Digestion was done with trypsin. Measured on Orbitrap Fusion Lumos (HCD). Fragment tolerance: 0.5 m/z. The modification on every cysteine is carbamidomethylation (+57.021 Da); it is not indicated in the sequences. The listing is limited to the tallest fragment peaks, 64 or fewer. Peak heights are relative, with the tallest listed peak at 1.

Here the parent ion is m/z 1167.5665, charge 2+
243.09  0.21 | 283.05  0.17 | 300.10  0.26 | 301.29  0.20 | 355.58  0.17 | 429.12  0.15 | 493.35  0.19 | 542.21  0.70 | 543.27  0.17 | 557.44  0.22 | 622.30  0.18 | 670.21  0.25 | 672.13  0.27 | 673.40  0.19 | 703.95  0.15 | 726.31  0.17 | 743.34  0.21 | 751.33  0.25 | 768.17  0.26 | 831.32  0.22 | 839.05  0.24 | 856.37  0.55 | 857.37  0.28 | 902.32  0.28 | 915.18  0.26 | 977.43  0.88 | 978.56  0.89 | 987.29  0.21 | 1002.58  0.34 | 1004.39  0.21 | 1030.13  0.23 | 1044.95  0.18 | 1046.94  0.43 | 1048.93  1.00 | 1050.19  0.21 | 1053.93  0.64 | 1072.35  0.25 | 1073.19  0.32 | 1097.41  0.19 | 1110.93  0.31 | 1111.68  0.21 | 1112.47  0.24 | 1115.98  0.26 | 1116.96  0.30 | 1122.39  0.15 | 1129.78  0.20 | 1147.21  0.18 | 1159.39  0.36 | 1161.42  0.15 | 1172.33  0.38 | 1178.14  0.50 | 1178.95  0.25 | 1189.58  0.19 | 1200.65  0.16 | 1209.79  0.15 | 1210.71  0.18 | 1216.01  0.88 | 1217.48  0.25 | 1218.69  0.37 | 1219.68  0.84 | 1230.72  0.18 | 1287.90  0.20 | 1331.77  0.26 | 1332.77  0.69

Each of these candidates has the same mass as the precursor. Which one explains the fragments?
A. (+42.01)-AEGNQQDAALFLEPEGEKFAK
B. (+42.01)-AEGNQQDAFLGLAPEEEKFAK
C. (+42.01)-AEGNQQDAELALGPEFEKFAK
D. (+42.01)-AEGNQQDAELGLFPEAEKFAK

Option B: (+42.01)-AEGNQQDAFLGLAPEEEKFAK. In terms of matched b and y ions, the counts are 11 for A, 16 for B, 9 for C and 9 for D.

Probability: 99%
Fragment matches: 493.35 y4, 622.30 y5, 751.33 y6, 977.43 y8, 1218.69 y11, 1331.77 y12, 1046.94 y19²⁺, 1110.93 y20²⁺, 243.09 b2, 300.10 b3, 542.21 b5, 670.21 b6, 856.37 b8, 1200.65 y11-H2O, 543.27 b5 iso1, 857.37 b8 iso1